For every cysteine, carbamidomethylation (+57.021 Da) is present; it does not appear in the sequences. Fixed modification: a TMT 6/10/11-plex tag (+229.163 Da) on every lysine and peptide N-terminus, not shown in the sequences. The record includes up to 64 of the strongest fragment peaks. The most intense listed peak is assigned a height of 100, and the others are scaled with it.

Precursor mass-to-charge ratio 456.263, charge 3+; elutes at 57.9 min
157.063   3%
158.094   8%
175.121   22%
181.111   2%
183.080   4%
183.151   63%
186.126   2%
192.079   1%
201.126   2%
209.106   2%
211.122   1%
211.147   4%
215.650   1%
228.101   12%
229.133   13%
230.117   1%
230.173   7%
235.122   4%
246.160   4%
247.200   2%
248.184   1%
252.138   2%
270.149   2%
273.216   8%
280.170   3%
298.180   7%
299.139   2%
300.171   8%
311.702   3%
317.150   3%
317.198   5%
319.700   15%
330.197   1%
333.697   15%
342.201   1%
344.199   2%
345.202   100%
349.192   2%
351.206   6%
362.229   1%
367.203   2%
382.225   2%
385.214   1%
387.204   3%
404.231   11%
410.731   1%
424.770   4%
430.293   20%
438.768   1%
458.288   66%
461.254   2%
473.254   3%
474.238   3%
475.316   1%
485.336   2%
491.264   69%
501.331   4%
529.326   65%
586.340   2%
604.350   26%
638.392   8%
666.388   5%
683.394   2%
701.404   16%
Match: DIAHPISSAAR
Confidence: high, 99%
Modifications: only the fixed ones | Matched intensity: 88% | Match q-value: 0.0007 | Organism: Desulfitobacterium hafniense | Measured neutral mass: 1365.767 Da
Ion assignments:
* 158.09 = y1-NH3
* 175.12 = y1
* 181.11 = int(AH-CO)
* 183.15 = int(PI-CO)
* 201.13 = int(IS)
* 209.11 = int(AH)
* 211.15 = int(PI)
* 229.13 = y2-NH3
* 230.12 = int(SAA)
* 230.17 = intact tag
* 235.12 = int(HP)
* 246.16 = y2
* 280.17 = int(PIS-H2O)
* 298.18 = int(PIS)
* 300.17 = y3-NH3
* 317.15 = int(SSAA)
* 317.20 = y3
* 333.70 = b4++
* 342.20 = y7-H2O++
* 345.20 = b1
* 351.21 = y7++
* 382.23 = b5++
* 385.21 = int(PISS)
* 387.20 = y4-NH3
* 404.23 = y4
* 410.73 = y8-H2O++
* 430.29 = a2
* 438.77 = b6++
* 458.29 = b2
* 473.25 = y5-H2O
* 474.24 = y5-NH3
* 491.26 = y5
* 501.33 = a3
* 529.33 = b3
* 586.34 = y6-H2O
* 604.35 = y6
* 638.39 = a4
* 666.39 = b4
* 683.39 = y7-H2O
* 701.40 = y7

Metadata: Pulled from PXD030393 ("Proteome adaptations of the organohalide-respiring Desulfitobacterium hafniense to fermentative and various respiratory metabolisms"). The sample was obtained from Desulfitobacterium hafniense DCB-2. Conditions of this sample: strain: DCB-2; material: cells; extract: OFF-Gel peptide fraction; fraction: 10. Digestion of the proteins employed trypsin. These are HCD spectra acquired on Orbitrap Fusion Lumos.